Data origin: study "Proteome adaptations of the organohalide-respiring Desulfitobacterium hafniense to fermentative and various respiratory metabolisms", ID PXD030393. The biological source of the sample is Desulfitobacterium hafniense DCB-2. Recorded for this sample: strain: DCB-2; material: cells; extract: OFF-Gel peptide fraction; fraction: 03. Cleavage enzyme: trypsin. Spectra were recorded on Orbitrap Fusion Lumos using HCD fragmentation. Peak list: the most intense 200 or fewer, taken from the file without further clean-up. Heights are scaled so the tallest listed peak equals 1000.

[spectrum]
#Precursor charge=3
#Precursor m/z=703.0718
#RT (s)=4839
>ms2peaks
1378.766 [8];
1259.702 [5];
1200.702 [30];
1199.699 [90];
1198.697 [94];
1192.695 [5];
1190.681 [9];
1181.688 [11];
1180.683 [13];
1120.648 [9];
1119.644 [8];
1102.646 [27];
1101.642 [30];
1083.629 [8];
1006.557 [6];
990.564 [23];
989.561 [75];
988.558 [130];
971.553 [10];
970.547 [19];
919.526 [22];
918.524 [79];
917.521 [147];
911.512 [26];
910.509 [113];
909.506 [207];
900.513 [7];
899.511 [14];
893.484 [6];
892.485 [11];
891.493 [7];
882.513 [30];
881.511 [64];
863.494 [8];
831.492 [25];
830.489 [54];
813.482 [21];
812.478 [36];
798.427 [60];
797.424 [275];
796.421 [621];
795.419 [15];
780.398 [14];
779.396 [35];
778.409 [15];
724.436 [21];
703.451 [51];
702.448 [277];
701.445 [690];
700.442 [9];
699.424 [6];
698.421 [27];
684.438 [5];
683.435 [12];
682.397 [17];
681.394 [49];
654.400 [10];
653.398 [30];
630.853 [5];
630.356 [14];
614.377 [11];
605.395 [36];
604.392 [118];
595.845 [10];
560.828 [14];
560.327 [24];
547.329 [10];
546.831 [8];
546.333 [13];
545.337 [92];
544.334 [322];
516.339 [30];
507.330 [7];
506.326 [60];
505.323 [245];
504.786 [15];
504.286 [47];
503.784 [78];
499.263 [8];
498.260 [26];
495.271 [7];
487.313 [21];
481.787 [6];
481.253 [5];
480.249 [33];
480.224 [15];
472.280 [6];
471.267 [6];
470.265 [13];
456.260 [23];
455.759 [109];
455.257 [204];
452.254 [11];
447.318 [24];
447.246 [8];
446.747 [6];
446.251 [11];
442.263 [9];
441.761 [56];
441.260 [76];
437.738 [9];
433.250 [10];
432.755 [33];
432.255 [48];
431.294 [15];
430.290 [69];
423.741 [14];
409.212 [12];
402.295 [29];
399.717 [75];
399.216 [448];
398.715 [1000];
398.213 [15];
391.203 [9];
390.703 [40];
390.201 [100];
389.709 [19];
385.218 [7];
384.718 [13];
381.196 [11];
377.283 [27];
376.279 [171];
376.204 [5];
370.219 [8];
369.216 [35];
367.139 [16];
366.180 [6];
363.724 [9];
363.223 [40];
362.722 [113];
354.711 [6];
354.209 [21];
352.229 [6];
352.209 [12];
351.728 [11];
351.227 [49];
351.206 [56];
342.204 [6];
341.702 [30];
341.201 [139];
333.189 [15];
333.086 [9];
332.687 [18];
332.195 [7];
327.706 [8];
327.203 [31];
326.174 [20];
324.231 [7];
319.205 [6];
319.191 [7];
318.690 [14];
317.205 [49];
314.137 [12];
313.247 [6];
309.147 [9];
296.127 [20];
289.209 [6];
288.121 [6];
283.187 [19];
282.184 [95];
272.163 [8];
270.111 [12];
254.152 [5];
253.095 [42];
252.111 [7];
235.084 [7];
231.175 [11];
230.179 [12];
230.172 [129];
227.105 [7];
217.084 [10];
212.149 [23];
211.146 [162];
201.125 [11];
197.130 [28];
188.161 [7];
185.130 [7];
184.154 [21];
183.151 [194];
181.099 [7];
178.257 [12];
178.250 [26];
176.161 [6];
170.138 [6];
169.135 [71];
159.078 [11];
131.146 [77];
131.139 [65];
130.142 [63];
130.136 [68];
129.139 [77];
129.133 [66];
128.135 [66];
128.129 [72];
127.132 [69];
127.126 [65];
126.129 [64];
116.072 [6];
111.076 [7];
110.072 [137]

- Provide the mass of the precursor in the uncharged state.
  From (m/z − 1.00728) × 3 we get 2106.194 Da.

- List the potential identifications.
  [TMT6plex]-SINHDIPLASEPVEK[TMT6plex]
Reliability: very strong, 99%
Close rivals: none found

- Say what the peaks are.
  {"376.279": "y1", "505.323": "y2", "604.392": "y3", "701.445": "y4", "351.227": "y4 2+", "830.489": "y5", "917.521": "y6", "988.558": "y7", "1101.642": "y8", "1198.697": "y9", "317.205": "b1", "430.290": "b2", "544.334": "b3", "681.394": "b4", "341.201": "b4 2+", "796.421": "b5", "398.715": "b5 2+", "909.506": "b6", "455.257": "b6 2+", "1006.557": "b7", "503.784": "b7 2+", "1119.644": "b8", "560.327": "b8 2+", "1190.681": "b9", "595.845": "b9 2+", "487.313": "y2-H2O", "683.435": "y4-H2O", "812.478": "y5-H2O", "899.511": "y6-H2O", "970.547": "y7-H2O", "1083.629": "y8-H2O", "1180.683": "y9-H2O", "332.195": "b4-H2O 2+", "332.687": "b4-NH3 2+", "778.409": "b5-H2O", "779.396": "b5-NH3", "389.709": "b5-H2O 2+", "390.201": "b5-NH3 2+", "891.493": "b6-H2O", "892.485": "b6-NH3", "446.251": "b6-H2O 2+", "446.747": "b6-NH3 2+", "495.271": "b7-NH3 2+", "1259.702": "b10-H2O", "630.356": "b10-H2O 2+", "289.209": "a1", "402.295": "a2", "516.339": "a3", "653.398": "a4", "881.511": "a6", "159.078": "int(AS)", "169.135": "int(PV-CO)", "183.151": "int(IP-CO)", "185.130": "int(LA)", "197.130": "int(PV)", "211.146": "int(IP)", "217.084": "int(SE)", "227.105": "int(EP)", "252.111": "int(NH)", "253.095": "int(HD)", "254.152": "int(LAS-H2O)", "270.111": "int(ASE-H2O)", "272.163": "int(LAS)", "282.184": "int(PLA)", "288.121": "int(ASE)", "296.127": "int(SEP-H2O)", "314.137": "int(SEP)", "324.231": "int(IPL)", "326.174": "int(DIP)", "366.180": "int(HDI)", "367.139": "int(NHD)", "369.216": "int(PLAS)", "480.224": "int(INHD)", "498.260": "int(PLASE)", "110.072": "imm. H", "230.172": "whole tag", "126.129": "tag reporter", "127.126": "tag reporter", "127.132": "tag reporter", "128.129": "tag reporter", "128.135": "tag reporter", "129.133": "tag reporter", "129.139": "tag reporter", "130.136": "tag reporter", "130.142": "tag reporter", "131.139": "tag reporter", "131.146": "tag reporter", "111.076": "imm. H 13C", "170.138": "int(PV-CO) 13C", "184.154": "int(IP-CO) 13C", "212.149": "int(IP) 13C", "231.175": "whole tag 13C", "283.187": "int(PLA) 13C", "333.189": "b4-NH3 2+ 13C", "341.702": "b4 2+ 13C", "342.204": "b4 2+ 13C2", "351.728": "y4 2+ 13C", "352.229": "y4 2+ 13C2", "370.219": "int(PLAS) 13C", "377.283": "y1 13C", "390.703": "b5-NH3 2+ 13C", "391.203": "b5-NH3 2+ 13C2", "399.216": "b5 2+ 13C", "399.717": "b5 2+ 13C2", "431.294": "b2 13C", "455.759": "b6 2+ 13C", "456.260": "b6 2+ 13C2", "499.263": "int(PLASE) 13C", "504.286": "b7 2+ 13C", "504.786": "b7 2+ 13C2", "506.326": "y2 13C", "507.330": "y2 13C2", "545.337": "b3 13C", "560.828": "b8 2+ 13C", "605.395": "y3 13C", "630.853": "b10-H2O 2+ 13C", "654.400": "a4 13C", "682.397": "b4 13C", "684.438": "y4-H2O 13C", "702.448": "y4 13C", "703.451": "y4 13C2", "780.398": "b5-NH3 13C", "797.424": "b5 13C", "798.427": "b5 13C2", "813.482": "y5-H2O 13C", "831.492": "y5 13C", "882.513": "a6 13C", "893.484": "b6-NH3 13C", "900.513": "y6-H2O 13C", "910.509": "b6 13C", "911.512": "b6 13C2", "918.524": "y6 13C", "919.526": "y6 13C2", "971.553": "y7-H2O 13C", "989.561": "y7 13C", "990.564": "y7 13C2", "1102.646": "y8 13C", "1120.648": "b8 13C", "1181.688": "y9-H2O 13C", "1199.699": "y9 13C", "1200.702": "y9 13C2"}

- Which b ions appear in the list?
  b1, b2, b3, b4, b5, b6, b7, b8 and b9.

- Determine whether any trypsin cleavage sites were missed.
  No missed cleavages.